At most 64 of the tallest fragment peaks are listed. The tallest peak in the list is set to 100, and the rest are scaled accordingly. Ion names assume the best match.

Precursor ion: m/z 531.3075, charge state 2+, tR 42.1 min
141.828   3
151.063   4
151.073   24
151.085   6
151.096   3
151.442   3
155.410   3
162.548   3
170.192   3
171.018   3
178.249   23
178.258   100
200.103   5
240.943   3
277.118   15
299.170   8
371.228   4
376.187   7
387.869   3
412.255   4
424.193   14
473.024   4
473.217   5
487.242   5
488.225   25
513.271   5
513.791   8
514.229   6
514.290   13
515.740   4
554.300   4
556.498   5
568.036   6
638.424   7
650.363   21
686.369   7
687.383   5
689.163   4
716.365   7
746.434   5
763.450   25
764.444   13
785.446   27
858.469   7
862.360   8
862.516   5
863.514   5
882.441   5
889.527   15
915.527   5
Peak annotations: 200.10 b2 | 299.17 b3 | 412.26 b4 | 424.19 y4 | 638.42 b6 | 650.36 y6 | 763.45 y7 | 862.52 y8 | 889.53 b8
Proposed peptide: AQVIILNHPG 99%
Monoisotopic mass: 1060.6029 Da; Mass error: -2.3 ppm; Matched intensity: 21%; Measured neutral mass: 1060.600 Da

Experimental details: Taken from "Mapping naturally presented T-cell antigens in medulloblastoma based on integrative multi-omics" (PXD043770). Organism: Homo sapiens. Experimental condition: material: brain tumor tissue; clinical group: medulloblastoma; extract: HLA class I immunoprecipitation (W6/32). Keep in mind that nobody digested this sample with a protease before measuring it. Tandem mass spectra were obtained on Orbitrap Fusion Lumos by means of CID fragmentation.